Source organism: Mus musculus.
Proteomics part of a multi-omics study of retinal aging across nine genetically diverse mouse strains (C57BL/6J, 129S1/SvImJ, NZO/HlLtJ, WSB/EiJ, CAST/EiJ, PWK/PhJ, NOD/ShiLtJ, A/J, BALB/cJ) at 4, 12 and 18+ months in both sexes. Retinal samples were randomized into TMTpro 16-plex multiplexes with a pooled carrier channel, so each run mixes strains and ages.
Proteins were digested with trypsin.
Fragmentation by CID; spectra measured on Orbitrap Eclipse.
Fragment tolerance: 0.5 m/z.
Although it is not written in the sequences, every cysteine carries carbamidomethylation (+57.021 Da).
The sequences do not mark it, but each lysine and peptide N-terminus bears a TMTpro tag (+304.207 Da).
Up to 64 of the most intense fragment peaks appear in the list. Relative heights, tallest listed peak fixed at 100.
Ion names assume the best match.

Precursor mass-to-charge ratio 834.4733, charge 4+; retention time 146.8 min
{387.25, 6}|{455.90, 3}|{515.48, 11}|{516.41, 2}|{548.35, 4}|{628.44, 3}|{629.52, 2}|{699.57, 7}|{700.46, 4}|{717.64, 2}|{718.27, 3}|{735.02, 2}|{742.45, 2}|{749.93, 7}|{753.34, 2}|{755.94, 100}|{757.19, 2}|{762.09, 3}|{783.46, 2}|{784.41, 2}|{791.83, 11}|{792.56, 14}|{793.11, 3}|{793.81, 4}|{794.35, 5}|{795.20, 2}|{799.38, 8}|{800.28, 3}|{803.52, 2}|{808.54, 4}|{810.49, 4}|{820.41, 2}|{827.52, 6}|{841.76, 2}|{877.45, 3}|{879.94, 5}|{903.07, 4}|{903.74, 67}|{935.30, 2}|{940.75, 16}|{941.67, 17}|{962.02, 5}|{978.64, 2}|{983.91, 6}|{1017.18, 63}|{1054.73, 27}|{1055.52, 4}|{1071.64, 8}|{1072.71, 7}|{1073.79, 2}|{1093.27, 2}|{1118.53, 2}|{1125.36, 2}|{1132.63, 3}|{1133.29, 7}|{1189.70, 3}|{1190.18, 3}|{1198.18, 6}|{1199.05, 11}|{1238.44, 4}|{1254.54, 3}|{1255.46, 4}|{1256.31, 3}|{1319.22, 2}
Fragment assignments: 387.25 is y3; 515.48 is y4; 516.41 is y4+i; 628.44 is y5; 699.57 is y6; 791.83 is b9²⁺; 810.49 is y7-NH3; 827.52 is y7; 940.75 is y8; 1054.73 is y9-NH3; 1071.64 is y9; 1072.71 is y9+i; 1132.63 is b15²⁺; 1198.18 is b16²⁺
Likeliest peptide: AEKPLFSSNPELDNLMIQAIQVLR [0.90]
PTMs: only the fixed ones | Theoretical neutral mass: 3333.8616 Da | Intensity explained: 22% | Bonds covered: 8 of 23 | Measured neutral mass: 3333.864 Da | Order taken from the database: A1-N9, P10-L15, V22-R24